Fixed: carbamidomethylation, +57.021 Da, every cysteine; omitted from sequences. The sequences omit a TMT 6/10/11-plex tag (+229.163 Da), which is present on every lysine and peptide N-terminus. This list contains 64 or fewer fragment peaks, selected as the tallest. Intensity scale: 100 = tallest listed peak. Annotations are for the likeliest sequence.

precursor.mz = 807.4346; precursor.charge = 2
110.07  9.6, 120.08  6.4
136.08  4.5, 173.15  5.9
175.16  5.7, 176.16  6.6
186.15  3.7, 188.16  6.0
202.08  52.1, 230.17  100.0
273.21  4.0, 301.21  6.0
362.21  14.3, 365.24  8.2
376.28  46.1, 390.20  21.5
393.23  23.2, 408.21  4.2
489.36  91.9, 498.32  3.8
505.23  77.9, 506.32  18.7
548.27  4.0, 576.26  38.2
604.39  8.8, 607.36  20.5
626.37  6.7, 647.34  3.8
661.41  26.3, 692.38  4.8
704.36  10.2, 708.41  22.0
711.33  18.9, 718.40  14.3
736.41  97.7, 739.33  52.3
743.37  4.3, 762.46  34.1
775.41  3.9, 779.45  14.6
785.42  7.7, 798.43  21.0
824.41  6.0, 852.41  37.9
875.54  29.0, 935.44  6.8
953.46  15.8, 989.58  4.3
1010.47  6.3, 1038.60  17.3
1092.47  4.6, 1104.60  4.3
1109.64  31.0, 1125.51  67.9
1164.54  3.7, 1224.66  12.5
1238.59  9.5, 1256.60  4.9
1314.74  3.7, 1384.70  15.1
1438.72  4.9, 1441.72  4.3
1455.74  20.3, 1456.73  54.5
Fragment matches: y(1) +K (376.28), y(2) +L (489.36), y(3) +D (604.39), y(4) +G (661.41), y(5) +T (762.46), y(6) +L (875.54), y(7) +Y (1038.60), y(8) +A (1109.64), y(9) +D (1224.66), b(1) +C (390.20), b(2) +D (505.23), b(3) +A (576.26), b(4) +Y (739.33), b(5) +L (852.41), b(6) +T (953.46), b(7) +G (1010.47), b(8) +D (1125.51), b(9) +L (1238.59), b(6)-H2O (935.44), a(1) (362.21), a(3) (548.27), a(4) (711.33), a(5) (824.41), precursor-H2O++ (798.43), immonium Y (136.08), intact tag (230.17)
Top candidate: CDAYLTGDLK (uncertain, 60%); or CDAYLTGDIK (outside chance, 35%)

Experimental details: Species: Chryseobacterium sp. P567. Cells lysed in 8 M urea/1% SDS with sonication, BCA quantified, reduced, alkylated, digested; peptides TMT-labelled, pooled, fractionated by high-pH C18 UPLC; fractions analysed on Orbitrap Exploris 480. Sample details: strain: WX1; material: cells; time: 24 h; medium: doxycycline degradation medium. The protease used was trypsin. Acquisition: HCD on Orbitrap Exploris 480.